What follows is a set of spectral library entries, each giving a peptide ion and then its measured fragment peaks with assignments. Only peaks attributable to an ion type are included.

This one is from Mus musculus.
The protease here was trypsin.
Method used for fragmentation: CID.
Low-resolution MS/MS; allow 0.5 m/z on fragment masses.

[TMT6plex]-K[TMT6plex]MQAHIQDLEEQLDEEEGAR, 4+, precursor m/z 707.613
(919.16,5) y(8) 13C
(918.13,11) y(8)
(891.34,9) b(11)++
(885.26,13) b(19)+++
(842.57,21) b(17)+++
(826.99,18) b(10)++
(806.22,8) y(7) 13C
(805.14,38) y(7)
(799.20,9) b(16)+++
(787.14,3) y(7)-H2O
(756.63,15) b(15)+++
(690.95,4) y(6) 13C
(689.98,11) y(6)
(675.19,63) b(13)+++
(672.13,6) y(6)-H2O
(637.48,100) b(12)+++ or y(16)+++
(594.72,26) b(11)+++
(561.05,6) y(5)
(551.62,22) b(10)+++
(432.18,6) y(4)
(303.14,5) y(3)
Confidence in the match: very strong, 99%

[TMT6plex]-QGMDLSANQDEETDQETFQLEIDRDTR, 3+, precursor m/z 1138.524
(1763.65,48) b(14)
(1569.94,100) b(25)++
(1548.56,16) b(12) 13C
(1547.61,17) b(12)
(1376.69,49) b(22)++
(1375.55,20) y(11)-H2O
(1290.50,37) b(10) 13C
(1289.50,51) b(10)
(998.45,12) y(16)++
(933.91,26) y(15)++
(861.36,11) b(6)
(825.57,38) y(13)++
(775.33,17) y(6)
(774.29,12) b(5)
(661.20,73) b(4)
(547.18,33) y(4)
Confidence in the match: very strong, 99%

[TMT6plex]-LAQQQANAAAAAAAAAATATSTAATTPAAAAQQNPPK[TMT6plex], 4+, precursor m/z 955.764
(1250.18,10) b(26)++
(1241.52,63) y(25)++ or b(26)-H2O++
(1199.56,28) b(25)++
(1149.47,34) b(24)++
(1113.92,9) b(23)++
(1104.84,100) b(23)-H2O++
(1099.50,15) y(21)++
(1078.28,35) b(22)++
(1069.26,34) b(22)-H2O++
(1018.77,56) b(21)-H2O++
(1013.49,25) y(19)++
(978.09,46) y(18)++
(933.53,7) b(19)++
(898.23,20) b(18)++
(884.01,43) y(16)++
(833.55,54) y(15)++
(684.22,20) y(4)
(661.47,58) y(11)++
(571.22,17) y(3) 13C
(570.23,77) y(3)
(473.20,11) y(2)
(376.24,10) y(1)
Confidence in the match: very strong, 99%

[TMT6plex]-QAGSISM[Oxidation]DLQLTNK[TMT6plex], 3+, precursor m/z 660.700
(832.43,10) y(5)
(803.25,16) b(13)++ or y(13)-H2O++
(745.80,20) b(12)++
(736.91,11) b(12)-H2O++
(704.48,16) y(4) or y(10)++
(695.38,49) b(11)++
(686.32,12) b(5) or b(11)-H2O++
(654.92,100) parent-H2O+++
(639.04,37) b(10)++
(591.51,43) y(3)
(518.49,12) b(8)++
(491.29,7) y(2) 13C
(490.27,27) y(2)
(473.26,12) y(2)-NH3 or y(6)++
(416.84,6) y(5)++
(377.22,5) y(1) 13C
(376.35,38) y(1)
Confidence in the match: very strong, 99%